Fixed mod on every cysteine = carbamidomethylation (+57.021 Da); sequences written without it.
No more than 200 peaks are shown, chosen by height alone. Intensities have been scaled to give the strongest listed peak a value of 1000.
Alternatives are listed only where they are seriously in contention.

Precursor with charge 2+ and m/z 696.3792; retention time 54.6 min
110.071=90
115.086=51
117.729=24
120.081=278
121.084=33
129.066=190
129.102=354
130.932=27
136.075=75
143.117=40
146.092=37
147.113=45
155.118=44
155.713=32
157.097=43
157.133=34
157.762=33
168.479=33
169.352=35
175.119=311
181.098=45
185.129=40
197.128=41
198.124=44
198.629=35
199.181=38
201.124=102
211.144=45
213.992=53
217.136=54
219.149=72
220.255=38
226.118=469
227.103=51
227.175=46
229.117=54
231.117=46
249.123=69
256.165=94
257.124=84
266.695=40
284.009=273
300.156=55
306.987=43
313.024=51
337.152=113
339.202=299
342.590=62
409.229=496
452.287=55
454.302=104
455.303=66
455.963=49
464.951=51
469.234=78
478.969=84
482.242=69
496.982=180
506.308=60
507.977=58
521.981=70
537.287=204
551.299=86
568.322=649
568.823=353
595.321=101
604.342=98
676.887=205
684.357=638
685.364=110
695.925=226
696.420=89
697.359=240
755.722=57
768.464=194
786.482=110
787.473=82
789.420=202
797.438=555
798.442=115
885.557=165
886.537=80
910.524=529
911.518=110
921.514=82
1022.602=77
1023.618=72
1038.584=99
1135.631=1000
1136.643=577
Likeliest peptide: GAQPQLIFQPHR
Conf.: firm, 99%
Other contenders: none
PTMs: none | Formula: C63H98N20O16 | Theoretical neutral mass: 1390.7470 Da | Mass error: -2.2 ppm | Share of listed intensity explained: 58% | Source protein: Cell cycle and apoptosis regulator protein 2 (CCAR2, Q8N163) | Protein's organism: Homo sapiens | Neutral mass: 1390.744 Da | Stretches of unproven order: G1-A2, P10-H11
Assigned peaks: 175.119 (y1 +R), 409.229 (y3 +PH), 537.287 (y4 +Q), 684.357 (y5 +F), 797.438 (y6 +I), 910.524 (y7 +L), 1038.584 (y8 +Q), 1135.631 (y9 +P), 568.322 (y9++), 129.066 (b2 +GA), 257.124 (b3 +Q), 595.321 (b6 +PQL), 337.152 (b4-NH3), 198.124 (QP-CO internal), 199.181 (LI-CO internal), 226.118 (QP internal), 227.175 (LI internal), 339.202 (PQL internal), 452.287 (PQLI internal), 110.071 (H immonium), 120.081 (F immonium), 121.084 (F immonium M+1), 568.823 (y9++ M+1), 685.364 (y5 M+1), 798.442 (y6 M+1), 1136.643 (y9 M+1)

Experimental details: The material is from Homo sapiens. Fragmented using HCD.